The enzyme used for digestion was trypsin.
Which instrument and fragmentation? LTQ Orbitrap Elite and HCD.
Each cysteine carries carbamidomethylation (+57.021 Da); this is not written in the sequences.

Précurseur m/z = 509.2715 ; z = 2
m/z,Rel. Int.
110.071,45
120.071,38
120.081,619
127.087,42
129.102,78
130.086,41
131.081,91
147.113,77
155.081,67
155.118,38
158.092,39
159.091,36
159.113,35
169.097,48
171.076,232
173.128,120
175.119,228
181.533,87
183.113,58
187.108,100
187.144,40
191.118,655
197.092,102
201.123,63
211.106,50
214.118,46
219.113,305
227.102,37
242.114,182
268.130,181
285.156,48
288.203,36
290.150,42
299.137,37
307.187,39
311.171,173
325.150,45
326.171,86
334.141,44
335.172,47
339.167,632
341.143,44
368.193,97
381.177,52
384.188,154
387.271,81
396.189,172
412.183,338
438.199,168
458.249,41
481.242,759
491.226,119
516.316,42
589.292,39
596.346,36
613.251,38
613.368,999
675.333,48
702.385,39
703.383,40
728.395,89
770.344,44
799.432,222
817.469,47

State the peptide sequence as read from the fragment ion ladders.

Precursor m/z = 509.2715, charge = 2+, neutral mass = 1016.528 Da.

The y ions, taken from the C-terminus, build up from water plus a proton (19.018):
y1 175.119: +156.101 = R
y2 288.203: +113.084 = L/I
y3 387.271: +99.068 = V
y4 516.316: +129.045 = E
y5 613.368: +97.052 = P
y6 728.395: +115.027 = D
y7 799.432: +71.037 = A
Whole peptide (MH+) minus the last y ion: 218.10 = maybe A + F; order not shown

The b series is read from the N-terminus and starts from a proton (1.007):
b2 219.113: +218.106 = maybe A + F; order not shown
b3 290.150: +71.037 = A

Result: <gap 218.106>ADPEVLR, incomplete where a mass is shown. Read L as L or I.

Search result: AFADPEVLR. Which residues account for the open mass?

218.106: AF, 218.106 by calculation
Whole peptide: calculated 1016.529 Da, measured 1016.528.

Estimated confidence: 99%
Peak labels:
immonium F 120.081
y1-17 158.092
y1 175.119
a2 191.118
b2 219.113
y2 288.203
b3 290.150
y5(2+) 307.187
int. PEV 326.171
int. FAD 334.141
y3 387.271
y4 516.316
y5-17 596.346
y5 613.368
y6 728.395
y7 799.432